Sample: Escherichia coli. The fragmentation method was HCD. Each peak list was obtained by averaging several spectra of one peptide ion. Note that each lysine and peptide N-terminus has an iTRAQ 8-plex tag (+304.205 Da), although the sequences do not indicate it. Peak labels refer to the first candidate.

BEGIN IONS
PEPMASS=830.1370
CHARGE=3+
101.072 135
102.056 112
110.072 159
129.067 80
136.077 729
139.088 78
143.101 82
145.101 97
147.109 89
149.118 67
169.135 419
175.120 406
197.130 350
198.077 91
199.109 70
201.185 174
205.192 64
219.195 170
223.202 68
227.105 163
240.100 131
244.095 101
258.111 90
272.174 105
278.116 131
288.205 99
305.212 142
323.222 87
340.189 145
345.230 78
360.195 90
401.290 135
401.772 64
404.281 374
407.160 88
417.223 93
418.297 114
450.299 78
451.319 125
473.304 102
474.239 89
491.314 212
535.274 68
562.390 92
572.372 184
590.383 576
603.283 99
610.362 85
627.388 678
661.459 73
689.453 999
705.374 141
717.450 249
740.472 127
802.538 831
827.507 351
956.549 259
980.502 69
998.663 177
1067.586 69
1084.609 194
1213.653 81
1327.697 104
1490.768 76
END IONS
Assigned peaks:
y1 +R 175.12
y2 +I 288.21
y3 +L 401.29
y5 +PE 627.39
y6 +L 740.47
y7 +S 827.51
y8 +E 956.55
y9 +Q 1084.61
y10 +E 1213.65
y11 +N 1327.70
y12 +Y 1490.77
b1 +V 404.28
b2 +S 491.31
b3 +V 590.38
b4 +V 689.45
b5 +I 802.54
b7 +PV 998.66
y5-NH3 610.36
y9-NH3 1067.59
b2-H2O 473.30
b3-H2O 572.37
a3 562.39
a4 661.46
internal PV-CO 169.14
internal PV 197.13
internal PE-CO 199.11
internal PE 227.11
internal EQ-H2O 240.10
internal NE 244.10
internal EQ 258.11
internal YN 278.12
internal LPE 340.19
internal PVY 360.20
internal YNE 407.16
internal PVYN 474.24
internal PVYNE 603.28
Imm-Q 101.07
Imm-E 102.06
Imm-Y 136.08
intact tag 305.21
Likeliest peptide: VSVVIPVYNEQESLPELIR
Probability: 99%
Formula: C106[13C]7H186N27[15N]O34
Explained intensity: 79%